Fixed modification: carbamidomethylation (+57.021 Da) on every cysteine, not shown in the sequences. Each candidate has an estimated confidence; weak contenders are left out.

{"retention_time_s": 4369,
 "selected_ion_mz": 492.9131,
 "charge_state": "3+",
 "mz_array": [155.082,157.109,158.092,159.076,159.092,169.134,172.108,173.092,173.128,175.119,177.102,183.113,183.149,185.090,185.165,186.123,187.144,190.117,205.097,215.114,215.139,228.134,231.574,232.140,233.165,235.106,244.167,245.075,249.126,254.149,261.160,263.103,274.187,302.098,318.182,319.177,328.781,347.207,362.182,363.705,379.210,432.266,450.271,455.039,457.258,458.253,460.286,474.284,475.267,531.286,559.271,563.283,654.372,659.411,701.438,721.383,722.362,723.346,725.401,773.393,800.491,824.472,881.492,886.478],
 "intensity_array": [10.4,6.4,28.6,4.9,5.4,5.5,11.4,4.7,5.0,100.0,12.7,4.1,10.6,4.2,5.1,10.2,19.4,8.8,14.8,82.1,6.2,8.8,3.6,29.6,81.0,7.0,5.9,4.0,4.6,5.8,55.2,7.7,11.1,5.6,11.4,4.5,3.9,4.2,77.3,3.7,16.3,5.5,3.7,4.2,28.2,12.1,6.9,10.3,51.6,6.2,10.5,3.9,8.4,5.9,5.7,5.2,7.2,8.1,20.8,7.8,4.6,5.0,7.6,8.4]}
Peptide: FGFDEGVAGHITAR, 0.99
Chemical formula: C66H97N19O20; Monoisotopic mass: 1475.7157 Da; Error: +1.2 ppm; Matched intensity: 27%; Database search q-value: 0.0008; Precursor neutral mass: 1475.717 Da
What each peak is: {"y1": 175.119, "y3": 347.207, "y4": 460.286, "y6": 654.372, "y7": 725.401, "y8": 824.472, "y9": 881.492, "y11++": 563.283, "b2": 205.097, "y1-H2O": 157.109, "y1-NH3": 158.092, "y6-NH3++": 319.177, "a2": 177.102, "GVA internal": 228.134, "DEG internal": 302.098, "AGHI internal": 379.210}

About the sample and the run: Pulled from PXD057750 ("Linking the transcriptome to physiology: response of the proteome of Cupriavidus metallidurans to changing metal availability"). Sample: Cupriavidus metallidurans CH34. The sample: medium: Tris-buffered mineral salt medium with sodium gluconate. For digestion, trypsin was used. The instrument was Orbitrap Exploris 480, and the fragmentation method was HCD.